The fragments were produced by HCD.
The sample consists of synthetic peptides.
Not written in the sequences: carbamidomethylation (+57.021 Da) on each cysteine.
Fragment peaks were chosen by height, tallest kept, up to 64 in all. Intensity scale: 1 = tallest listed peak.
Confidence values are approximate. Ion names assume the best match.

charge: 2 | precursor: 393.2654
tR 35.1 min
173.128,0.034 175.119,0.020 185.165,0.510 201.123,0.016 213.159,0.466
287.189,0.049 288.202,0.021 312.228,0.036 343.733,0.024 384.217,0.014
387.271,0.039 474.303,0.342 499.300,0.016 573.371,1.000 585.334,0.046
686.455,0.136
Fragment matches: y1 (175.119), a2 (185.165), b2 (213.159), y5^2 (287.189), y2 (288.202), b3 (312.228), y6^2 (343.733), y3 (387.271), y4 (474.303), y5 (573.371), y6 (686.455)
Candidates:
* VLVSVIR: high, 99%
Mods: none
Precursor error: -1.1 ppm
Intensity explained: 95%
Measured neutral mass: 784.516 Da
Residues the ladder does not order: none